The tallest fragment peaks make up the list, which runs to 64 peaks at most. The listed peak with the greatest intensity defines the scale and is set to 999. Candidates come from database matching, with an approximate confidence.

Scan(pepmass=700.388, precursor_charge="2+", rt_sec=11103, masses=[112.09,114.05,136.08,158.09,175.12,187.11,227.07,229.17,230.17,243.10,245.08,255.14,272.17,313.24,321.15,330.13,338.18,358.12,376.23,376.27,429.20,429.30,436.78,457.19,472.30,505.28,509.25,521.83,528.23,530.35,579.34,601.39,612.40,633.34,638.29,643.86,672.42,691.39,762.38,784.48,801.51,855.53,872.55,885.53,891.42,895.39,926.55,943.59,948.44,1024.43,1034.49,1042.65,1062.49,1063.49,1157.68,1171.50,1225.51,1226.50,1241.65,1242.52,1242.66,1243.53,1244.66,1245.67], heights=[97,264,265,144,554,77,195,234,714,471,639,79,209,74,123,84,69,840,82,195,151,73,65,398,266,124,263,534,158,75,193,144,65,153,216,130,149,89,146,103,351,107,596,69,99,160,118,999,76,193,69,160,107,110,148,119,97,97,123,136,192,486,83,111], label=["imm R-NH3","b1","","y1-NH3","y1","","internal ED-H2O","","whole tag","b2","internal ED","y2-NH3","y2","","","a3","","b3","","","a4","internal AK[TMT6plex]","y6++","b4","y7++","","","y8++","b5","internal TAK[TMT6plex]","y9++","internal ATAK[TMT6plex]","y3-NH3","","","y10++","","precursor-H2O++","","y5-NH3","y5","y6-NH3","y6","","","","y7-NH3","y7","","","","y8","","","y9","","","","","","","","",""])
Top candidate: [Acetyl]-AEDVAATAK[TMT6plex]PR
Confidence in the match: almost certain, 99%
Formula: C57[13C]4H103N16[15N]O20; Matched intensity: 67%; Backbone bonds with an ion: 8 of 10; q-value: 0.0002; Source protein: Diphthine--ammonia ligase (CHLRE_03g144767v5, A8J349); Location: 2-12; Taxon: Chlamydomonas reinhardtii; Neutral mass: 1398.761 Da; Residues whose order the peaks leave open: T7-K9
Another precursor seems to contribute: [TMT6plex]-FEQEEGNYR, charge 2, m/z 700.83; its peaks: y2 338.18, y4 509.25, y5 638.29, y7 895.39, y8 1024.43, b7 1063.49

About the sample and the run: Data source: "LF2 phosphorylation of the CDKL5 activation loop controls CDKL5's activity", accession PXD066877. The sample under study is from Chlamydomonas reinhardtii. Sample details: method: TMT 6-plex, Q Exactive Plus. Digestion of the proteins employed trypsin. Tandem mass spectra were obtained by HCD.